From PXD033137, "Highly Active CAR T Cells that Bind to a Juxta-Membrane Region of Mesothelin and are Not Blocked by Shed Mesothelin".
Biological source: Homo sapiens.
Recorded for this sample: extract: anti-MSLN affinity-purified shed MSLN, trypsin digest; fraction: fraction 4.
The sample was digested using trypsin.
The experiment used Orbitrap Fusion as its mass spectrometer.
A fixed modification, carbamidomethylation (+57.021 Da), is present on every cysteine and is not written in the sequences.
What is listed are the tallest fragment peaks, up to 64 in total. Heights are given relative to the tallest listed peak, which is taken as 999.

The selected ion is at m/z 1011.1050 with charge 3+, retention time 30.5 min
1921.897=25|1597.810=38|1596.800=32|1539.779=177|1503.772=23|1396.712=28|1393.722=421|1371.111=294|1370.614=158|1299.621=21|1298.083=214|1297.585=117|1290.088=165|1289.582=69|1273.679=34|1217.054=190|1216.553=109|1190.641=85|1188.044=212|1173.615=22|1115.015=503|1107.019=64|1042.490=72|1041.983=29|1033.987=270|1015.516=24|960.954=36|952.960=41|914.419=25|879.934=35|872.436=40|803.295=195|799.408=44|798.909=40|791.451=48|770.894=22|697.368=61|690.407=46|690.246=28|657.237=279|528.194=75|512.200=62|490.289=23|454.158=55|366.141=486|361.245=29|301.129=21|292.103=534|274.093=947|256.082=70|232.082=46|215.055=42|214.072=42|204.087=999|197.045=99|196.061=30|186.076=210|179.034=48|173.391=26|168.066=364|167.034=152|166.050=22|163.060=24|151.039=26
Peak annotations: 168.066 ox HexNAc-2H2O; 186.076 ox HexNAc-H2O; 204.087 ox HexNAc; 274.093 ox NeuAc-H2O; 292.103 ox NeuAc; 301.129 b2+; 361.245 y3+; 366.141 ox HexHexNAc; 490.289 y4+; 512.200 ox HexHexNAcFuc; 528.194 ox Hex2HexNAc; 657.237 ox HexHexNAcNeuAc; 690.407 y6+; 697.368 Y1++; 791.451 y7+; 798.909 Y2++; 799.408 Y2++ M+1; 879.934 Y3++; 914.419 b8-NH3+; 960.954 Y4++; 1041.983 Y5++; 1042.490 Y5++ M+1; 1190.641 Y0+; 1393.722 Y1+; 1539.779 Y1+Fuc+; 1596.800 Y2+; 1597.810 Y2+ M+1
Suggested sequence: WNVTSLETLK plus an N-glycan near 1841 Da; its composition is open - highly likely, 90%
Precursor neutral mass: 3030.293 Da